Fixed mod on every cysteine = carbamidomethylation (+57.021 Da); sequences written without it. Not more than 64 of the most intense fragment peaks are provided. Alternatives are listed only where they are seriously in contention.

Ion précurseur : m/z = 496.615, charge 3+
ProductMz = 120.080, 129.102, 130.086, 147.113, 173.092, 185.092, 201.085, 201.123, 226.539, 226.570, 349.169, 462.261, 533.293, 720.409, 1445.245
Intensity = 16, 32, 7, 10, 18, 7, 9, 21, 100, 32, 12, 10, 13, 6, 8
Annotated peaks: 129.102 y1-H2O; 130.086 y1-NH3; 147.113 y1; 173.092 a2; 201.085 b2; 349.169 y3; 462.261 y4; 533.293 y5
Likeliest peptide: AETALKDILALSDK - very likely
PTMs: none
Elemental formula: C65H114N16O23
Theoretical neutral mass: 1486.8243 Da
Protein: cysteine--tRNA ligase (FOMPIDRAFT_1113207, S8FU15)

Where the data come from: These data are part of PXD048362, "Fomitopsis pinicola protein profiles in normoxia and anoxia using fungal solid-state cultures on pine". The sample originates from Fomitopsis pinicola. Proteolytic enzyme: trypsin. MS/MS acquired on Orbitrap Exploris 480.